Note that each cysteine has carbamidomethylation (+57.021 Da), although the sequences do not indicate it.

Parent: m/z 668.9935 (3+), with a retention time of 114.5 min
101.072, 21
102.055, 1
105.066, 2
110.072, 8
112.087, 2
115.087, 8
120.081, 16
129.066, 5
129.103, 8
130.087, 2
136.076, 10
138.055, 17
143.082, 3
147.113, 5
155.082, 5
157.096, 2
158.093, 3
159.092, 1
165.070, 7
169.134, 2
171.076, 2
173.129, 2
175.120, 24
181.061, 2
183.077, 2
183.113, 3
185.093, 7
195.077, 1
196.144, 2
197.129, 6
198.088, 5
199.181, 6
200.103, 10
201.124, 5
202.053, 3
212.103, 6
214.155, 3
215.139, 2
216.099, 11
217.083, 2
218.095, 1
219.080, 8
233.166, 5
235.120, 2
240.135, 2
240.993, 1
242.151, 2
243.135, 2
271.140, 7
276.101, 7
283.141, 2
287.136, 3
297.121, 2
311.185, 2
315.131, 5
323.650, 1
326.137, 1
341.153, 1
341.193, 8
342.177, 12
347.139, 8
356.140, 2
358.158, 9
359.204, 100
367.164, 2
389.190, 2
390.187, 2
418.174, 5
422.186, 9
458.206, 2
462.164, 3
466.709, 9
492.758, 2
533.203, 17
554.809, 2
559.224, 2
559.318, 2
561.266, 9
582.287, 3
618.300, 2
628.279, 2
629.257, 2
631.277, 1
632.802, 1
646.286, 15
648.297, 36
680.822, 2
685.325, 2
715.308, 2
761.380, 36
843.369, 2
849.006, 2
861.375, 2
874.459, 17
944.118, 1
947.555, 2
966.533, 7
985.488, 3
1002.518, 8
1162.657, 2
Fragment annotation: y1 +R at 175.120 | y3 +PS at 359.204 | y5 +SD at 561.266 | y6 +S at 648.297 | y7 +L at 761.380 | y8 +I at 874.459 | y9 +Q at 1002.518 | b2 +AM(+15.99) at 219.080 | b3 +Q at 347.139 | b4 +A at 418.174 | b5 +D at 533.203 | b6 +I at 646.286 | b8 +SQ at 861.375 | y1-NH3 at 158.093 | y3-H2O at 341.193 | y3-NH3 at 342.177 | y6-NH3 at 631.277 | y9-NH3 at 985.488 | y9-H2O++ at 492.758 | b2-CH4SO at 155.082 | b3-CH4SO at 283.141 | b6-CH4SO at 582.287 | b6-H2O at 628.279 | b6-NH3 at 629.257 | b7-H2O at 715.308 | b8-H2O at 843.369 | internal AA-CO at 115.087 | internal AA at 143.082 | internal PS-CO at 157.096 | internal IS-CO at 173.129 | internal IS-H2O at 183.113 | internal PS at 185.093 | internal SQ-H2O at 198.088 | internal QA at 200.103 | internal IS at 201.124 | internal QI-CO at 214.155 | internal SQ at 216.099 | internal QI at 242.151 | internal QAA at 271.140 | internal M(+15.99)Q at 276.101 | internal SQA at 287.136 | internal QAD at 315.131 | internal M(+15.99)QAD at 462.164 | immonium Q at 101.072 | immonium R-NH3 at 112.087
Top candidate: AM(+15.99)QADISQAAQILSSDPSR 0.99
Molecular formula: C81H137N25O32S
Precursor mass error: +0.2 ppm
Bonds covered: 13 of 18
Organism: Homo sapiens
Observed mass: 2003.959 Da
Residues the ladder does not order: A1-M2, S7-Q8, S15-D16, P17-S18

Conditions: The sample was prepared from Homo sapiens. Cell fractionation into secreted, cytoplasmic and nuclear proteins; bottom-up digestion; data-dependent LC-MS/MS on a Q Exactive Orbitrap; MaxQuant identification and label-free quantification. Enzyme used for proteolysis: trypsin. Spectra were acquired by HCD fragmentation.